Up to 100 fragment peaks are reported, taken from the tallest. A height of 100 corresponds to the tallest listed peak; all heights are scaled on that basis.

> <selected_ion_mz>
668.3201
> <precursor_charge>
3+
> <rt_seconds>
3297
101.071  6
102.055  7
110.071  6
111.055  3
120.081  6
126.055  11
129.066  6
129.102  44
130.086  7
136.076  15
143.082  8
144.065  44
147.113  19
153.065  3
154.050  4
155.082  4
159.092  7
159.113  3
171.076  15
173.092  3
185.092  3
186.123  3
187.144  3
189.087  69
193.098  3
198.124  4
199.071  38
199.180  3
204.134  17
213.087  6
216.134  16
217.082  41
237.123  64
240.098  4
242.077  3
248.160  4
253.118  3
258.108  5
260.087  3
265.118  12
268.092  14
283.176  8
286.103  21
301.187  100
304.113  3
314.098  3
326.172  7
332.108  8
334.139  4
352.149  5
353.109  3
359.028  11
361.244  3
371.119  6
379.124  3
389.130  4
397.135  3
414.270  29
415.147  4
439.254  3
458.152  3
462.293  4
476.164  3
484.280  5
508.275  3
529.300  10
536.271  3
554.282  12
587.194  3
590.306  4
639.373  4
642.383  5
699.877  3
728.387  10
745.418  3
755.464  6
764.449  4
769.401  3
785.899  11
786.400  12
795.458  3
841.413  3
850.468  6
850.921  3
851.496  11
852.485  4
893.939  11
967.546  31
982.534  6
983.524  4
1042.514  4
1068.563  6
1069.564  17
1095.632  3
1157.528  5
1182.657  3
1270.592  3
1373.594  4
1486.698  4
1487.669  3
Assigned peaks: 147.113 -> y1 +K; 204.134 -> y2 +G; 301.187 -> y3 +P; 414.270 -> y4 +L; 529.300 -> y5 +D; 642.383 -> y6 +I; 755.464 -> y7 +L; 967.546 -> y9 +PD; 484.280 -> y9^2+; 1095.632 -> y10 +K; 699.877 -> y13^2+ +SES; 728.387 -> y14^2+ +G; 785.899 -> y15^2+ +D; 893.939 -> y17^2+ +SE; 217.082 -> b2 +DT; 304.113 -> b3 +S; 129.102 -> y1-H2O; 130.086 -> y1-NH3; 186.123 -> y2-H2O; 283.176 -> y3-H2O; 852.485 -> y8-H2O; 841.413 -> y16-H2O^2+; 199.071 -> b2-H2O; 286.103 -> b3-H2O; 415.147 -> b4-H2O; 587.194 -> b6-H2O; 189.087 -> a2; 155.082 -> PG internal; 185.092 -> PD-CO internal; 198.124 -> SK-H2O internal; 213.087 -> PD internal; 216.134 -> SK internal; 242.077 -> DGS-H2O internal; 260.087 -> DGS internal; 314.098 -> SED-H2O internal; 326.172 -> PDL internal; 332.108 -> SED internal; 389.130 -> SEDG internal; 439.254 -> PDLI internal; 554.282 -> PDLID internal; 102.055 -> imm(E); 786.400 -> y15^2+ 13C
Candidates:
- DTSEDGSESKPDLIDLPGK | high, 99%
PTMs: none
Theoretical neutral mass: 2001.9379 Da
Mass error: +0.3 ppm
Intensity explained: 60%
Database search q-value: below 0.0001
From protein: Regulator of chromosome condensation (Rcc1, P25171)
Location: 109-127
Protein's organism: Drosophila melanogaster
Residues the ladder does not order: D1-T2, S7-S9, P11-D12

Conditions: The sample originates from Drosophila melanogaster. The protease used was trypsin. The measurements used Q Exactive as the mass spectrometer and HCD for fragmentation.